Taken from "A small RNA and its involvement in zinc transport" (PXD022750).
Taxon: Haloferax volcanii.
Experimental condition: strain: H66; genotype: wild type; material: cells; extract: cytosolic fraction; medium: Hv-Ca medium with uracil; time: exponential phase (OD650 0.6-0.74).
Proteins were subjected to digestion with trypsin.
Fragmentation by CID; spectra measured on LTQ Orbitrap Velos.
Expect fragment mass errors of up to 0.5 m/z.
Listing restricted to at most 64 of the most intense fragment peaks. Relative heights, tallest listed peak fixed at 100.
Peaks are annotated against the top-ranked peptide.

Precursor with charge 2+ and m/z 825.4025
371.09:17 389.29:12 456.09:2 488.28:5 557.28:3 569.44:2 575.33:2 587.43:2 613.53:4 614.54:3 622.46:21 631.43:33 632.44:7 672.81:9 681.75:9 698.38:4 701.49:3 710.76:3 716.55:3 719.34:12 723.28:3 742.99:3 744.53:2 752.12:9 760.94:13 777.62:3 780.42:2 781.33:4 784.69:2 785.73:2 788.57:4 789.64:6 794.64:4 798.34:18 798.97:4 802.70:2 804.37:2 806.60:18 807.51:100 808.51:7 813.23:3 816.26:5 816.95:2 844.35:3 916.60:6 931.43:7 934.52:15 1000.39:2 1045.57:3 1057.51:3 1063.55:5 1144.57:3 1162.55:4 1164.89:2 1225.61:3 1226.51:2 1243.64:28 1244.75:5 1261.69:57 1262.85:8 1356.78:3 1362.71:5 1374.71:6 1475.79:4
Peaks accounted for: y4 (488.28), y5 +S (575.33), y6 +G (632.44), y7 +S (719.34), y8 +S (806.60), y9 +Q (934.52), y10 +E (1063.55), y12 +PT (1261.69), y12++ (631.43), y13 +T (1362.71), y13++ (681.75), y15++ +GT (760.94), b6 (587.43), b8 +EQ (844.35), b9 +S (931.43), b12 +SGS (1162.55), b14 +VL (1374.71), b15 +T (1475.79), y7-H2O (701.49), y8-H2O (788.57), y9-H2O (916.60), y10-H2O (1045.57), y12-H2O++ (622.46), y13-H2O++ (672.81), y15-H2O++ (752.12), b4-H2O (371.09), b6-H2O (569.44), b7-H2O (698.38), b10-H2O (1000.39), b11-H2O (1057.51), b12-H2O (1144.57), b14-H2O (1356.78), y3 or b4 (389.29), b13-H2O or y12-H2O (1243.64), y12 M+1 (1262.85)
Proposed sequence: (ac)-SGTTPTEQSSGSVLTR
Match confidence: 0.99
Mods: acetylation on the N-terminus
Theoretical neutral mass: 1648.7904 Da
Error: +0.0 ppm
Bond coverage: 12 of 15
Source protein: Cobalamin import system permease protein BtuC (JK351_17160, A0A8T5C6A7)
Position in protein: 2-17
Taxon: Haloferax volcanii
Observed mass: 1648.790 Da